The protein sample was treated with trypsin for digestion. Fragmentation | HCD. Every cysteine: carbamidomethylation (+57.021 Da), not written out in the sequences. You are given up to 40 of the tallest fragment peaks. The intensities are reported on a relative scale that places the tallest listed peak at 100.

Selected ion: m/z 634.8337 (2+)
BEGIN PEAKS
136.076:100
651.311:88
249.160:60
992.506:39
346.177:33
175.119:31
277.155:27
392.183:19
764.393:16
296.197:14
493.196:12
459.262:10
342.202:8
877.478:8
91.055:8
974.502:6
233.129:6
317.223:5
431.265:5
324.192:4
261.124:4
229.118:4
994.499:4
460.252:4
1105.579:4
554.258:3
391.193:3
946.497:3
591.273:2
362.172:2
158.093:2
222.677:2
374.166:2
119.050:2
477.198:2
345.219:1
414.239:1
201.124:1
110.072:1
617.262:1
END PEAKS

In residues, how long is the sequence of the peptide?
Peptide length = 10 residues.

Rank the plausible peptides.
YLS(+27.99)LLPYTDR (prob. 90%)

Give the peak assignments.
  136.076 immonium Y
  158.093 y1-NH3
  175.119 y1
  201.124 internal-LS(+27.99)-CO
  229.118 internal-LS(+27.99)
  233.129 internal-PY-CO
  249.160 a2
  261.124 internal-PY
  277.155 b2
  324.192 internal-LS(+27.99)L-H2O
  342.202 internal-LS(+27.99)L
  362.172 internal-PYT
  391.193 y3
  392.183 b3
  477.198 internal-PYTD
  554.258 y4
  651.311 y5
  764.393 y6
  877.478 y7
  974.502 y8-H2O
  992.506 y8
  1105.579 y9

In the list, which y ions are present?
y1, y3, y4, y5, y6, y7, y8 and y9.

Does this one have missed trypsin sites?
Missed sites: 0.

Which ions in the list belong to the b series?
b2 and b3.